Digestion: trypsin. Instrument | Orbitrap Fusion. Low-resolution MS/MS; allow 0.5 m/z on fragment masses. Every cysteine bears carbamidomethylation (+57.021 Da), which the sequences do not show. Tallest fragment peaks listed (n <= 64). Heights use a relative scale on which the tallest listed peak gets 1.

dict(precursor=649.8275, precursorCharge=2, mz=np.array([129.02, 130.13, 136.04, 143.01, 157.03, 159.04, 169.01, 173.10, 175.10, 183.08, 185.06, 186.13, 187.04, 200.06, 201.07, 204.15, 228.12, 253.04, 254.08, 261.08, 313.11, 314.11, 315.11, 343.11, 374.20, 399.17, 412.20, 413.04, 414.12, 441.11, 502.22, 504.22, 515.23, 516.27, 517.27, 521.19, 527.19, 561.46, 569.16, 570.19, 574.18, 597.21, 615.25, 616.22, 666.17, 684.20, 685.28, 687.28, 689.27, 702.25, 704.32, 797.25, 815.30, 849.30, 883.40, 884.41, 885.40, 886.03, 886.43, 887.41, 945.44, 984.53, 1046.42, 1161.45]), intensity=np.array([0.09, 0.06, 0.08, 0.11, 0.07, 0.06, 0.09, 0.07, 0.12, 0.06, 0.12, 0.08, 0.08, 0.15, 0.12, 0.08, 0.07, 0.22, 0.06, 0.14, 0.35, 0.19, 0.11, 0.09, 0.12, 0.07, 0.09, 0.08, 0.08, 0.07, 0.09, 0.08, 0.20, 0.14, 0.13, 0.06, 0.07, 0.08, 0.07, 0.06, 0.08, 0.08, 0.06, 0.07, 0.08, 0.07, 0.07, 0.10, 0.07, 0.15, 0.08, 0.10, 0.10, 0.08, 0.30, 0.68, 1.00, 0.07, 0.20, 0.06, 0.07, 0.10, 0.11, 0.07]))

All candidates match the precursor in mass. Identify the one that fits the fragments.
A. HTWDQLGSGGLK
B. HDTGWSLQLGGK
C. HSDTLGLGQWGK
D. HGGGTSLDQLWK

B; HDTGWSLQLGGK.

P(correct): 99%
Peaks accounted for: [(129.02, "y1-H2O+"), (159.04, "imm W"), (187.04, "y2-NH3+"), (204.15, "y2+"), (253.04, "b2+"), (261.08, "y3+"), (374.20, "y4+"), (502.22, "y5+"), (569.16, "a5+"), (597.21, "b5+"), (615.25, "y6+"), (666.17, "b6-H2O+"), (684.20, "b6+"), (702.25, "y7+"), (797.25, "b7+"), (945.44, "y9+"), (1046.42, "y10+"), (1161.45, "y11+")]